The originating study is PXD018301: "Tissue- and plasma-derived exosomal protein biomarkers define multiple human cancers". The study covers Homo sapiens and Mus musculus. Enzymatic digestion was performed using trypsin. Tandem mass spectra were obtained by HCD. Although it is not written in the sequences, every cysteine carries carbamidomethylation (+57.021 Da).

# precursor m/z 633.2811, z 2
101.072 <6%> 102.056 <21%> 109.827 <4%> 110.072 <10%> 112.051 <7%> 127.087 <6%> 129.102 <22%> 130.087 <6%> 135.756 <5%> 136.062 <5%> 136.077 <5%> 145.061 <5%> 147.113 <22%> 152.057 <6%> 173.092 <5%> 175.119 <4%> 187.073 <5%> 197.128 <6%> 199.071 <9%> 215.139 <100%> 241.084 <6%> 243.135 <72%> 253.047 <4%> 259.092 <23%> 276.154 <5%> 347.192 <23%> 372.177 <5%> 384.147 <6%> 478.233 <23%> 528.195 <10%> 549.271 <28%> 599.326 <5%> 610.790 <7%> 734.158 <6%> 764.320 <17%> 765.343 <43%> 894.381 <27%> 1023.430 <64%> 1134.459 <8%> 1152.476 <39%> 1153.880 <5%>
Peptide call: IEEESEAMAEK, 99%
PTMs: none; Elemental formula: C51H84N12O23S; Precursor mass error: -1.3 ppm; Intensity explained: 78%; Backbone bonds with an ion: 9 of 10; Measured neutral mass: 1264.548 Da
Explained peaks:
Imm-E	102.056
y1-H2O	129.102
y1-NH3	130.087
y1	147.113
a2	215.139
internal EE-H2O	241.084
b2	243.135
internal EE	259.092
y2	276.154
y3	347.192
b3	372.177
y4	478.233
y5	549.271
y7	765.343
y8	894.381
y9	1023.430
y10-H2O	1134.459
y10	1152.476